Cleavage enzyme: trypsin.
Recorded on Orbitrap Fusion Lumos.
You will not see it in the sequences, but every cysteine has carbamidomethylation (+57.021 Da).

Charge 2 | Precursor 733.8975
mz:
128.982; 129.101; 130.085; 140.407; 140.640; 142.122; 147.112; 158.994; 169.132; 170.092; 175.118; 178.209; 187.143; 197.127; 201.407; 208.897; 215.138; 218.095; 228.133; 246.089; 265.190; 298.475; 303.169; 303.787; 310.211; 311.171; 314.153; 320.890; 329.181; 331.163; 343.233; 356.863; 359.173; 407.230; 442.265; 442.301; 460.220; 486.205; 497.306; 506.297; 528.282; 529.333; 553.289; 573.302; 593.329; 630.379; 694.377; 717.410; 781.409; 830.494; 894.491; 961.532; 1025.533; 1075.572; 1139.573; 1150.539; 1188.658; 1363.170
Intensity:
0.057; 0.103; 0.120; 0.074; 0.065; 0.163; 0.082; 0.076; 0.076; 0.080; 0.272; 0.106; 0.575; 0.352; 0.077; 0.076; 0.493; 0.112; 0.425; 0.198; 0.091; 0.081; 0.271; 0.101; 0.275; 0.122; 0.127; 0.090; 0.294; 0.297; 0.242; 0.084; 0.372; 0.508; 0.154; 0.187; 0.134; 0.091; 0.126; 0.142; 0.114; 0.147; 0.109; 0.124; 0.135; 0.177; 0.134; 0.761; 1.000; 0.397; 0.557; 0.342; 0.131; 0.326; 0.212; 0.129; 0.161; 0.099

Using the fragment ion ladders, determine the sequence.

Precursor record: m/z 733.8975 | charge 2+ | neutral mass 1465.780 Da.

Start at 19.018 (water plus a proton) and follow the y series from the C-terminus:
y1 147.112: +128.094 = K
y3 407.230: +260.118 = maybe L/I + M(+15.99), or P + Y; order not shown
y4 506.297: +99.067 = V
y5 593.329: +87.032 = S
y6 694.377: +101.048 = T
y7 781.409: +87.032 = S
y8 894.491: +113.082 = L/I
y9 1025.533: +131.042 = M
y10 1139.573: +114.040 = N
Interval from the last y ion to the full peptide (MH+): 327.21 = an unread stretch

b series, N-terminal end first, starting from the mass of a proton (1.007):
b2 215.138: +214.131 = maybe L/I + T; order not shown
b4 442.265: +227.127 = maybe A + R, or L/I + N, or Q + V; order not shown
b5 573.302: +131.037 = M

The complement of y 1139.573 lies 113.08 from b 215.138: L/I

Putting the steps together: <gap 214.131>LNMLSTSV<gap 260.118>K. This is not a full sequence. Mass does not tell L from I, so L stands for either.

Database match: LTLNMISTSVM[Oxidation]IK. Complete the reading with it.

LT weighs 214.132, for the gap of 214.131.
M[Oxidation]I weighs 260.119, for the gap of 260.118.
Calculated mass 1465.788 Da; observed 1465.780 Da.

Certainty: 0.99
Peak annotations: [(129.10, "y1-18"), (130.09, "y1-17"), (147.11, "y1"), (187.14, "a2"), (197.13, "b2-18"), (215.14, "b2"), (218.10, "NM-28 internal"), (228.13, "LN internal"), (246.09, "NM internal"), (310.21, "b3-18"), (311.17, "TLN-18 internal"), (329.18, "TLN internal"), (343.23, "y3-64"), (359.17, "LNM internal"), (407.23, "y3"), (442.27, "b4"), (442.30, "y4-64"), (460.22, "TLNM internal"), (506.30, "y4"), (529.33, "y5-64"), (573.30, "b5"), (593.33, "y5"), (630.38, "y6-64"), (694.38, "y6"), (717.41, "y7-64"), (781.41, "y7"), (830.49, "y8-64"), (894.49, "y8"), (961.53, "y9-64"), (1025.53, "y9"), (1075.57, "y10-64"), (1139.57, "y10"), (1188.66, "y11-64")]